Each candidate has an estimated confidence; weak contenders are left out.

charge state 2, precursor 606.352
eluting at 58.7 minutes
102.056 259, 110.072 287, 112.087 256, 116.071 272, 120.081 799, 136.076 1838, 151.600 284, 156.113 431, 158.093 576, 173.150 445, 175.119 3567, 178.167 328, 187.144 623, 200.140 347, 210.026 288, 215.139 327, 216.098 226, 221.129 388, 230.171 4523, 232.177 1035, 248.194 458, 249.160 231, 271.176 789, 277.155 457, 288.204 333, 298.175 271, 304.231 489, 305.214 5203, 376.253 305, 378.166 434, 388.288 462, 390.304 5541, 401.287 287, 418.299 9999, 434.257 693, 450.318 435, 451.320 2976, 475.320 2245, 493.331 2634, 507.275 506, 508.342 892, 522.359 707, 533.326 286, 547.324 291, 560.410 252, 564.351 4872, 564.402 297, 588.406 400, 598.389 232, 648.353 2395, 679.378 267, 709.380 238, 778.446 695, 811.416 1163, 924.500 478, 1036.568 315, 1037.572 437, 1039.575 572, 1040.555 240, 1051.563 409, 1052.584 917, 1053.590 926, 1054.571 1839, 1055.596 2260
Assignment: [+304.2071]-EVDYLLR, tentative; alternatively [+304.2071]-EVDYLIR, tentative
Identified fragments (best match):
102.056 → Imm-E
112.087 → Imm-R-NH3
136.076 → Imm-Y
158.093 → y1-NH3
175.119 → y1
271.176 → y2-NH3
288.204 → y2
305.214 → tag ion
378.166 → internal VDY
401.287 → y3
434.257 → b1
533.326 → b2
547.324 → y4-NH3
564.351 → y4
648.353 → b3
679.378 → y5
778.446 → y6
811.416 → b4
924.500 → b5

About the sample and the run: The sample analysed here came from Arabidopsis thaliana. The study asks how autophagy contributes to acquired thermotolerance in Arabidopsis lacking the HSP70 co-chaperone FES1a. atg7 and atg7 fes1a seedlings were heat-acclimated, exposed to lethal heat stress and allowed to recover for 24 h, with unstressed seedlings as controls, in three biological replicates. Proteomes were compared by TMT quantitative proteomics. Experimental condition: material: seedlings; medium: MS solid medium. The protease used was trypsin. How were the spectra acquired? On Q Exactive HF, using HCD.